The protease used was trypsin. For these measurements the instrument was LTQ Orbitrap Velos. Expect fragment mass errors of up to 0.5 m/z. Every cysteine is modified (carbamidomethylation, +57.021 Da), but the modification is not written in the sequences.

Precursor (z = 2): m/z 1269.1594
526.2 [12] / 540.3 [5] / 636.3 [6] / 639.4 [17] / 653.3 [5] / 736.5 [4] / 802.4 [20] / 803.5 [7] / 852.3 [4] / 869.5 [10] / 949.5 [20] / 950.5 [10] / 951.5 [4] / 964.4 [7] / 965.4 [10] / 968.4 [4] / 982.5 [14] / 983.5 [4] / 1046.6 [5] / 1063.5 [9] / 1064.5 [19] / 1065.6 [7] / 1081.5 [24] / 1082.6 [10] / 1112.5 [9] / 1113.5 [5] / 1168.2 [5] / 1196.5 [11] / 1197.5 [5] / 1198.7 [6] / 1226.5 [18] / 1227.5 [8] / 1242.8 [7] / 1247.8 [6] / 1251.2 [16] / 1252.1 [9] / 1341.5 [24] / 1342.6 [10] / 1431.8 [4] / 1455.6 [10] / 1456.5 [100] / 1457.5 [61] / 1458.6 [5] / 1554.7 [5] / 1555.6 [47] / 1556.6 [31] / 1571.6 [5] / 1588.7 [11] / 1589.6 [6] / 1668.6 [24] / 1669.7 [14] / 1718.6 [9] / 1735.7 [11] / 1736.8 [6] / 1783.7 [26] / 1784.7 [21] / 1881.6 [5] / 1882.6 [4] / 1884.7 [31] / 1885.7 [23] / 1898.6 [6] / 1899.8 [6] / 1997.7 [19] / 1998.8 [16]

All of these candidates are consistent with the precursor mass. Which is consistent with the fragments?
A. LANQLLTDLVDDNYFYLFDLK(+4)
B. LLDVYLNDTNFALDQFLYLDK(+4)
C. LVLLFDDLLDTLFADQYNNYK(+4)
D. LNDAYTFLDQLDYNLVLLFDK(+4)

The answer is A.

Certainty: 99%
Peak assignments: y11 = 1456.5 | y11 isotope = 1457.5 | y12 = 1555.6 | y15 = 1884.7 | y12 isotope = 1556.6 | y14 = 1783.7 | b10 = 1081.5 | y10 = 1341.5 | y13 = 1668.6 | y15 isotope = 1885.7 | y14 isotope = 1784.7 | y7 = 949.5 | y6 = 802.4 | b10-17 = 1064.5 | y16 = 1997.7 | y9 = 1226.5 | y5 = 639.4 | y16 isotope = 1998.8 | b9 = 982.5 | y13 isotope = 1669.7 | y4 = 526.2 | b11 = 1196.5 | b15 = 1735.7 | b14 = 1588.7 | y10 isotope = 1342.6 | b8 = 869.5 | b10 isotope = 1082.6 | b9-17 = 965.4 | y7 isotope = 950.5 | y8 = 1112.5 | b10-18 = 1063.5 | y9 isotope = 1227.5 | b10-17 isotope = 1065.6 | y6 isotope = 803.5 | b9-18 = 964.4 | b6-17 = 636.3 | b14 isotope = 1589.6 | b15 isotope = 1736.8 | b14-17 = 1571.6 | y8 isotope = 1113.5 | b16-17 = 1881.6 | b6 = 653.3 | b11 isotope = 1197.5 | b5 = 540.3 | b8-17 = 852.3 | b16-17 isotope = 1882.6 | b9 isotope = 983.5